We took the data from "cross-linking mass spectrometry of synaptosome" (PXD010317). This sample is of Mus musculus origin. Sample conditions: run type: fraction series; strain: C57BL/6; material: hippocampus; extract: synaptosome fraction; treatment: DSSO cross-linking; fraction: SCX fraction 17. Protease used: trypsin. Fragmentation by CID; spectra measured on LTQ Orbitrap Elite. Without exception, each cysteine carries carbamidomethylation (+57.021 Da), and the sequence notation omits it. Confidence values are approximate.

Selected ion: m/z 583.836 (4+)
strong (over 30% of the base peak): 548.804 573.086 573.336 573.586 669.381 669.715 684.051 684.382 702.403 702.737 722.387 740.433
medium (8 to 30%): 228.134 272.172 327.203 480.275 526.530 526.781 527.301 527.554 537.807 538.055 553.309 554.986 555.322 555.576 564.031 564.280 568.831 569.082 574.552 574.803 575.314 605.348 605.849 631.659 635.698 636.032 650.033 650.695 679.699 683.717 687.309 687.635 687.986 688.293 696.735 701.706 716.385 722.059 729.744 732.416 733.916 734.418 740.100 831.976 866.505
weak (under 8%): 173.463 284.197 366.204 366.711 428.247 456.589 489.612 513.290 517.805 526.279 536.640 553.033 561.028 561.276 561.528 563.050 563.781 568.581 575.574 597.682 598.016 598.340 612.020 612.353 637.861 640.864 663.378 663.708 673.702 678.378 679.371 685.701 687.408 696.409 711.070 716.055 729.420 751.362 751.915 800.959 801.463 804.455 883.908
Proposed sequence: [Carbamyl]-ALVTNKPVVSALHGAVPGRFQK (confidence 0.75); or other (confidence 0.25)
Neutral mass: 2331.315 Da
Peak identities:
m/z 228.134: b2
m/z 327.203: b3
m/z 366.204: y10+++
m/z 366.711: y6++
m/z 428.247: b4
m/z 456.589: y13+++
m/z 480.275: y9++
m/z 489.612: y14+++
m/z 517.805: b10-H2O++
m/z 548.804: y10++
m/z 554.986: y16+++
m/z 555.322: y21++++
m/z 555.576: y21++++ isotope
m/z 597.682: y17+++
m/z 598.016: y17+++ isotope
m/z 605.348: y11++
m/z 605.849: y11++ isotope
m/z 635.698: y18+++
m/z 636.032: y18+++ isotope
m/z 640.864: y12++
m/z 669.381: y19+++
m/z 669.715: y19+++ isotope
m/z 684.382: y13++
m/z 702.403: y20+++
m/z 702.737: y20+++ isotope
m/z 732.416: y6
m/z 733.916: y14++
m/z 734.418: y14++ isotope
m/z 740.100: y21+++
m/z 740.433: y21+++ isotope
m/z 800.959: b16++
m/z 801.463: b16++ isotope
m/z 831.976: y16++
m/z 866.505: b8